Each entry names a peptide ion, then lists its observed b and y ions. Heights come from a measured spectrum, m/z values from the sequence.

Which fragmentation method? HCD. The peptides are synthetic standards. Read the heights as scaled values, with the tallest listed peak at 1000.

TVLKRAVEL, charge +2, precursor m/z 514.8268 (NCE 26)
132.102;90 [y1]
201.123;580 [b2]
261.145;90 [y2]
314.207;60 [b3]
358.227;20 [y6^2]
384.758;90 [b7^2]
414.769;600 [y7^2]
449.279;370 [b8^2]
464.303;90 [y8^2]
587.351;120 [y5]
669.441;40 [b6]
715.446;300 [y6]
768.509;190 [b7]
828.530;1000 [y7]

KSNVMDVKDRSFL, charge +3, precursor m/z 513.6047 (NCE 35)
132.102;195 [y1]
216.134;34 [b2]
279.170;46 [y2]
330.177;46 [b3]
383.216;483 [y6^2]
429.246;184 [b4]
432.751;1000 [y7^2]
490.264;69 [y8^2]
522.303;195 [y4]
555.784;161 [y9^2]
560.286;57 [b5]
587.306;11 [b10^2]
605.318;115 [y10^2]
637.330;851 [y5]
662.340;103 [y11^2]
675.313;483 [b6]
704.356;23 [b12^2]
705.856;448 [y12^2]
765.425;563 [y6]
774.381;34 [b7]
864.494;161 [y7]
979.521;230 [y8]
1110.561;172 [y9]
1209.630;23 [y10]

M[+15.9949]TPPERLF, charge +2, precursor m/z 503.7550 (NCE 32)
166.086;40 [y1]
249.090;170 [b2]
331.187;60 [y5^2]
379.713;490 [y6^2]
435.271;30 [y3]
564.314;30 [y4]
661.367;630 [y5]
758.420;1000 [y6]
859.467;40 [y7]

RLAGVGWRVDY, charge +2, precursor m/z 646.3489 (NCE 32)
182.081;40 [y1]
270.192;20 [b2]
297.108;60 [y2]
341.230;20 [b3]
370.714;10 [b7^2]
398.251;10 [b4]
448.764;160 [b8^2]
497.319;70 [b5]
498.299;40 [b9^2]
552.278;20 [y4]
554.341;70 [b6]
555.812;1000 [b10^2]
740.420;50 [b7]
795.378;30 [y6]
894.447;10 [y7]
951.468;30 [y8]
1022.505;90 [y9]
1135.589;70 [y10]

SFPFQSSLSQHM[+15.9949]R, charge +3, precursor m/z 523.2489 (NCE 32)
175.119;151 [y1]
230.110;55 [y3^2]
235.108;685 [b2]
322.154;192 [y2]
337.656;123 [y5^2]
394.198;41 [y6^2]
437.714;110 [y7^2]
459.213;315 [y3]
481.230;274 [y8^2]
545.259;452 [y9^2]
587.272;260 [y4]
618.793;726 [y10^2]
667.320;1000 [y11^2]
674.304;466 [y5]
787.388;151 [y6]
874.420;206 [y7]
961.452;534 [y8]
1089.511;219 [y9]
1236.579;41 [y10]

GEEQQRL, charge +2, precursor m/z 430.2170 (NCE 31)
132.102;90 [y1]
187.071;470 [b2]
288.203;300 [y2]
416.262;380 [y3]
544.320;600 [y4]
673.363;1000 [y5]

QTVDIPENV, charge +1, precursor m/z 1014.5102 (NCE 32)
230.114;120 [b2]
232.129;210 [y2]
329.182;40 [b3]
361.172;40 [y3]
444.209;470 [b4]
458.225;1000 [y4]
557.293;90 [b5]
571.309;60 [y5]

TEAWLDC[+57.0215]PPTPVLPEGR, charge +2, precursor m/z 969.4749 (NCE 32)
175.119;50 [y1]
231.098;150 [b2]
232.140;90 [y2]
302.135;270 [b3]
458.236;380 [y4]
488.214;110 [b4]
531.801;240 [y10^2]
571.320;90 [y5]
601.298;40 [b5]
716.325;20 [b6]
767.441;250 [y7]
868.489;30 [y8]
965.541;190 [y9]
1062.594;1000 [y10]
1222.625;50 [y11]
1337.652;50 [y12]
1450.736;30 [y13]

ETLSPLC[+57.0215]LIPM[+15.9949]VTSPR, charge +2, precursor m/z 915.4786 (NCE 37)
175.119;56 [y1]
231.098;204 [b2]
272.172;167 [y2]
344.182;74 [b3]
359.204;148 [y3]
431.214;56 [b4]
460.251;130 [y4]
528.266;19 [b5]
559.320;74 [y5]
706.355;37 [y6]
803.408;1000 [y7]
916.492;222 [y8]
1029.576;148 [y9]
1189.607;167 [y10]
1302.691;37 [y11]
1399.744;148 [y12]

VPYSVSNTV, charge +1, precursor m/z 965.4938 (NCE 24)
197.128;70 [b2]
360.192;70 [b3]
420.209;50 [y4]
447.224;400 [b4]
519.277;70 [y5]
546.292;870 [b5]
606.309;270 [y6]
633.324;460 [b6]
747.367;520 [b7]
769.373;120 [y7]
848.415;1000 [b8]
866.425;480 [y8]

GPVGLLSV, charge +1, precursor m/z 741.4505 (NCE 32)
155.081;250 [b2]
205.118;150 [y2]
254.150;410 [b3]
311.171;350 [b4]
318.202;90 [y3]
424.255;1000 [b5]
488.308;30 [y5]
537.340;520 [b6]
624.372;130 [b7]
684.429;20 [y7]

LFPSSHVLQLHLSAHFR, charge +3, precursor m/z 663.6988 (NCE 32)
175.119;169 [y1]
261.160;246 [b2]
322.187;77 [y2]
365.703;31 [y6^2]
434.233;231 [y7^2]
459.246;139 [y3]
490.775;46 [y8^2]
530.283;185 [y4]
554.804;46 [y9^2]
611.346;215 [y10^2]
617.315;877 [y5]
630.348;31 [b11^2]
660.880;215 [y11^2]
669.336;31 [b6]
729.410;231 [y12^2]
730.399;862 [y6]
768.404;31 [b7]
772.926;277 [y13^2]
816.442;369 [y14^2]
864.968;1000 [y15^2]
867.458;539 [y7]
938.502;46 [y16^2]
980.542;262 [y8]
1009.547;31 [b9]
1108.601;215 [y9]
1221.685;338 [y10]
1320.754;77 [y11]